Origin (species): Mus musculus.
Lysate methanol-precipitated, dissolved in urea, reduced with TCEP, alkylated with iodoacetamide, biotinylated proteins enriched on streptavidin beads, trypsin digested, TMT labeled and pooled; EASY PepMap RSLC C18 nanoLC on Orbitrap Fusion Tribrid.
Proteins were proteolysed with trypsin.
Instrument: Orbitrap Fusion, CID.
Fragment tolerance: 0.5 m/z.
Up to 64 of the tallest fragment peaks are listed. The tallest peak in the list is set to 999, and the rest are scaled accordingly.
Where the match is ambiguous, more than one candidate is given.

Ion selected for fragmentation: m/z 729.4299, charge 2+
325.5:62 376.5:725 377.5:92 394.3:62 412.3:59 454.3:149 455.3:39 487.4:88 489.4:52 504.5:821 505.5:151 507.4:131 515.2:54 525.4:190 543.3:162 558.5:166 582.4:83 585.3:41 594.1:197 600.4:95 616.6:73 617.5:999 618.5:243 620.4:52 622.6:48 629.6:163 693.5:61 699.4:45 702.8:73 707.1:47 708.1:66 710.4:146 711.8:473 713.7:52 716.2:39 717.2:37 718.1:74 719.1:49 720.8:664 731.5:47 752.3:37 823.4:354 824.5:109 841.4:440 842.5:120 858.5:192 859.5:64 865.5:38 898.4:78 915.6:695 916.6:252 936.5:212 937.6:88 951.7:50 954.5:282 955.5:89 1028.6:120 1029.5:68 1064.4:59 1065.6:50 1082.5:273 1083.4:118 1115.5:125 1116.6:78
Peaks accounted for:
y2+	504.5
y3+	617.5
y5+	858.5
y6+	915.6
y7+	1028.6
y8+	1115.5
y8++	558.5
y9++	594.1
y10++	629.6
b6+	543.3
b9+	841.4
b10+	954.5
b11+	1082.5
b5-H2O+	412.3
b7-H2O+	582.4
b8-H2O+	710.4
b9-H2O+	823.4
b10-H2O+	936.5
y3-NH3+ or b7+	600.4
precursor-H2O++	720.8
y2+ M+1	505.5
y3+ M+1	618.5
b9-H2O+ M+1	824.5
b9+ M+1	842.5
y5+ M+1	859.5
y6+ M+1	916.6
b10-H2O+ M+1	937.6
b10+ M+1	955.5
y7+ M+1	1029.5
b11+ M+1	1083.4
y8+ M+1	1116.6
Putative IDs:
1) EAAASLGQILQK[+229.1629] 0.99
Elemental formula: C61[13C]4H113N16[15N]O20
Precursor error: +0.0 ppm
Bond coverage: 9 of 11
Order not fixed by the main ion series: E1-A2, Q8-I9